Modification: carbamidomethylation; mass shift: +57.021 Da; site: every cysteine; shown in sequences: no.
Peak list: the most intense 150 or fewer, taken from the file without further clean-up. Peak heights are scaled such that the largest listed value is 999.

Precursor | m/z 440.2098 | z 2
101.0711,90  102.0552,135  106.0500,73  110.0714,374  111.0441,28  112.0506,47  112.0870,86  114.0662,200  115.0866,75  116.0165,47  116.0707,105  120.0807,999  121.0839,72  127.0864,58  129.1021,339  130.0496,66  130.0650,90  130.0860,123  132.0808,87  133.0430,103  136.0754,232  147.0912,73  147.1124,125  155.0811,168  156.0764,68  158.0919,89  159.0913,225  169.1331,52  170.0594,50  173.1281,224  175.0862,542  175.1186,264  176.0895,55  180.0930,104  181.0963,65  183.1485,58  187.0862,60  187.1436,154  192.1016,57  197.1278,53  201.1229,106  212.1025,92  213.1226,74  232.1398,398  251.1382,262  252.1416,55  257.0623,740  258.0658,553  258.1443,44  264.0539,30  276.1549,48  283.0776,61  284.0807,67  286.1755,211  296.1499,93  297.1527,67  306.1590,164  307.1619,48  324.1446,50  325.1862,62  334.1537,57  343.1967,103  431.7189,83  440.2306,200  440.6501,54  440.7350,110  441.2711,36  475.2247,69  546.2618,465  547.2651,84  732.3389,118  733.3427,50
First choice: FWAQDGR
Match confidence: confident
Alternatives: none found
Chemical formula: C40H54N12O11
Calculated monoisotopic mass: 878.4035 Da
Precursor error: +1.8 ppm
Bonds covered: 5 of 6
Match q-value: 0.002
Source protein: Pro-epidermal growth factor (Egf, P07522)
Organism: Rattus norvegicus
Cleavage: one end was not made by the enzyme
Order not fixed by the main ion series: Q4-D5
Peak annotations:
- 175.1186: y1
- 232.1398: y2
- 475.2247: y4
- 546.2618: y5
- 732.3389: y6
- 334.1537: b2
- 158.0919: y1-17
- 306.1590: a2
- 101.0711: imm(Q)
- 112.0870: imm(R-17)
- 120.0807: imm(F)
- 159.0913: imm(W)
- 121.0839: imm(F) isotope
- 307.1619: a2 isotope
- 547.2651: y5 isotope
- 733.3427: y6 isotope

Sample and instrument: organism=Rattus norvegicus. Sample conditions: method: nanoLC-MS/MS, data-dependent acquisition, label-free. The peptides come from proteins digested with trypsin.